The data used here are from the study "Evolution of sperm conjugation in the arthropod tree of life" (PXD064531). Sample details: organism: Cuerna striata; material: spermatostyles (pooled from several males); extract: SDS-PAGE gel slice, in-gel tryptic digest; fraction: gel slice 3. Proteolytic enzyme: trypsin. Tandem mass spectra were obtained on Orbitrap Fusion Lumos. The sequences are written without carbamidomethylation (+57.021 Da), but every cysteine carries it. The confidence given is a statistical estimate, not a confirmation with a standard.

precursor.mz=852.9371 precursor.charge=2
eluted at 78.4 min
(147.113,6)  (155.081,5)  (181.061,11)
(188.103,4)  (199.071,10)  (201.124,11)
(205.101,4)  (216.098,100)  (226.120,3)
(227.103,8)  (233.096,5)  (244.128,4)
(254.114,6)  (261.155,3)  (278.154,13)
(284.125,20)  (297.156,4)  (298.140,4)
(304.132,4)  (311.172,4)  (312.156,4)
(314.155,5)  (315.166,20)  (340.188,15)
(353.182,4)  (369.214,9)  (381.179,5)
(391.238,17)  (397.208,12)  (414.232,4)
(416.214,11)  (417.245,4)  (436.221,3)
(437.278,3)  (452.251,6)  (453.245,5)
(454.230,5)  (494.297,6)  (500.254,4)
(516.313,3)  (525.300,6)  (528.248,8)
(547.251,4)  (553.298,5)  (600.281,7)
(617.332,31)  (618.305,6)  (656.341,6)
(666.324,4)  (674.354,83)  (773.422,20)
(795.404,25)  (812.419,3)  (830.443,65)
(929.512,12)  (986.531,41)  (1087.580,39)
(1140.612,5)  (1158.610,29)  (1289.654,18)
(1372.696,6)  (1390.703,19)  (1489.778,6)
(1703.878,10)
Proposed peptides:
#1 SQVTMATGVGVGPELMK (high)
Modified residues: none
Chemical formula: C72H125N19O24S2
Calculated mass: 1703.8586 Da
Precursor error: +0.6 ppm
Observed mass: 1703.860 Da
Peak annotations:
147.113	y1
155.081	int GP
188.103	a2
199.071	b2-NH3
201.124	int VT
205.101	int TM-CO
216.098	b2
227.103	int PE
233.096	int TM
278.154	y2
284.125	int GPE
297.156	b3-H2O
298.140	b3-NH3
304.132	int TMA
311.172	int GVGP
315.166	b3
340.188	int PEL
391.238	y3
397.208	int GPEL
416.214	b4
547.251	b5
600.281	b6-H2O
617.332	y5
656.341	y6-H2O
674.354	y6
773.422	y7
830.443	y8
929.512	y9
986.531	y10
1087.580	y11
1140.612	y12-H2O
1158.610	y12
1289.654	y13
1372.696	y14-H2O
1390.703	y14
1489.778	y15